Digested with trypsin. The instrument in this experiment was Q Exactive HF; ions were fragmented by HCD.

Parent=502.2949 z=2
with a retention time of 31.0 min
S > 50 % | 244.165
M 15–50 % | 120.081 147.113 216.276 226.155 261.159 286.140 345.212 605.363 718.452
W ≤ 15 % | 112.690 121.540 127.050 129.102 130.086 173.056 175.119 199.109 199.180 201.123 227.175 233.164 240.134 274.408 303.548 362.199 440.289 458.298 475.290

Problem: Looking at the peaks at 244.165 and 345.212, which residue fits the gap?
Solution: The spacing of 101.047 matches threonine (T), whose residue mass is 101.048.

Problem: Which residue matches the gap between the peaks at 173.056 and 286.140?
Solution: Subtraction gives 113.084, which matches the residue mass of leucine or isoleucine (L/I) (113.084).

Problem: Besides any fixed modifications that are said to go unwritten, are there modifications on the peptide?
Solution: None to report.

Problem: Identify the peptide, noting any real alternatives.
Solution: {"GDILFLTPK": "99%"}

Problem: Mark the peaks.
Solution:
- imm(F), 120.081
- y1-H2O, 129.102
- y1-NH3, 130.086
- y1, 147.113
- b2, 173.056
- int. TP, 199.109
- int. IL-CO, 199.180
- y2-H2O, 226.155
- int. IL, 227.175
- int. LF-CO, 233.164
- y2, 244.165
- int. LF, 261.159
- b3, 286.140
- y3, 345.212
- y4-H2O, 440.289
- y4, 458.298
- int. LFLT, 475.290
- y5, 605.363
- y6, 718.452

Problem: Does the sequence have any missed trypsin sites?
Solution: The peptide contains none.